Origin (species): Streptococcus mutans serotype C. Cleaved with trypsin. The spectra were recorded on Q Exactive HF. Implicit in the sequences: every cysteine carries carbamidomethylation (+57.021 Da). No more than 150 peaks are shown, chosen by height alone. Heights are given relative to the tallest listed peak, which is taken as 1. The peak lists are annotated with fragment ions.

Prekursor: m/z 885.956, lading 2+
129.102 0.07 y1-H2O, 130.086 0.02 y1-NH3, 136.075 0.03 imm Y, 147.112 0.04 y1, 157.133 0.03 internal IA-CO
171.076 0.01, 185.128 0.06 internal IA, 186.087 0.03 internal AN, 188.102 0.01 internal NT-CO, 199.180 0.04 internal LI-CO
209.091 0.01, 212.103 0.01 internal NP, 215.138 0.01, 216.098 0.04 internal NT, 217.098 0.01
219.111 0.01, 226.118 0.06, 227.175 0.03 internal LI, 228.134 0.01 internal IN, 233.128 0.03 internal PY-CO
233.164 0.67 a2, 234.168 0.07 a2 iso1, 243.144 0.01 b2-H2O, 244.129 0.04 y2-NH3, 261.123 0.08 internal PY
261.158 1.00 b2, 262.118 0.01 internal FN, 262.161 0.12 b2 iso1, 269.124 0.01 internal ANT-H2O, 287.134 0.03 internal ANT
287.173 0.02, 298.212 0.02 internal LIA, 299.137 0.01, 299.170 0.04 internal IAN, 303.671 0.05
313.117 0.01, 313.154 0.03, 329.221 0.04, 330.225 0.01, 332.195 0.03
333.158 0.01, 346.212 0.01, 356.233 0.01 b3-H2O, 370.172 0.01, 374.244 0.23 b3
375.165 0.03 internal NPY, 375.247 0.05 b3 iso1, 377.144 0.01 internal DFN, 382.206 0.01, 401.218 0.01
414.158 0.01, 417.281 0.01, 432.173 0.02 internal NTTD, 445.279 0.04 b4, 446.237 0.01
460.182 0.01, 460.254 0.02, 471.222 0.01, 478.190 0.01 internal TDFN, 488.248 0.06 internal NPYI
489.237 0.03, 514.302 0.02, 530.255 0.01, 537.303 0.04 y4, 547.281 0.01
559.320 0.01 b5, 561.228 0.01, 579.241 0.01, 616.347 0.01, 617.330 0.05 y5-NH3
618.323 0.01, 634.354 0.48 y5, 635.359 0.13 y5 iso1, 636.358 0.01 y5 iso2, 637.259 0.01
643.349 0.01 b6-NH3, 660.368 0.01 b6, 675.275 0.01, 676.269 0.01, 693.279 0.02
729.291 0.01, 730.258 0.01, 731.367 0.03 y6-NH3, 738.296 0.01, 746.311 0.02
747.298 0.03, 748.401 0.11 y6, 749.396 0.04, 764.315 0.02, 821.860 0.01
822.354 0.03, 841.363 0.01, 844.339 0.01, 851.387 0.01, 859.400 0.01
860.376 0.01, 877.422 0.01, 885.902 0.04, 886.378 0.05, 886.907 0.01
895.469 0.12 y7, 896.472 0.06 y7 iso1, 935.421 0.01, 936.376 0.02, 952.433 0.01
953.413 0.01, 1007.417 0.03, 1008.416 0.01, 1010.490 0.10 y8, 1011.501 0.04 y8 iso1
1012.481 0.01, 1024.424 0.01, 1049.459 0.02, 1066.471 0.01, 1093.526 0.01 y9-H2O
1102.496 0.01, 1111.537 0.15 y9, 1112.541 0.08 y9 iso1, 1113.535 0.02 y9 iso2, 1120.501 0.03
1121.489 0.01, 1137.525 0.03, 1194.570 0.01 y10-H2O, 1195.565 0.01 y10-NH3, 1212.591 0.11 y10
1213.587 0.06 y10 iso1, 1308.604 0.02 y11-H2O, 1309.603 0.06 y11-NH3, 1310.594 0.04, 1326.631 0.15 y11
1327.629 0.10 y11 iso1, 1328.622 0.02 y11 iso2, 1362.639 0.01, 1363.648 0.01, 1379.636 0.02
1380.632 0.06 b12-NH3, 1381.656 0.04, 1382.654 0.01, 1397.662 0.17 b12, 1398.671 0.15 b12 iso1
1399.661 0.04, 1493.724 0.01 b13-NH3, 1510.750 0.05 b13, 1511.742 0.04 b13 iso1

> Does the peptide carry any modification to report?
No, there is none to report.

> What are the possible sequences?
FLIANTTDFNPYINK
Certainty: near certain

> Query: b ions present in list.
b2, b3, b4, b5, b6, b12 and b13.

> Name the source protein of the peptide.
Isoleucine--tRNA ligase (ileS, Q8DVD3), residues 654 to 668.

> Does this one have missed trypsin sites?
There are none.

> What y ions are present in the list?
y1, y4, y5, y6, y7, y8, y9, y10 and y11.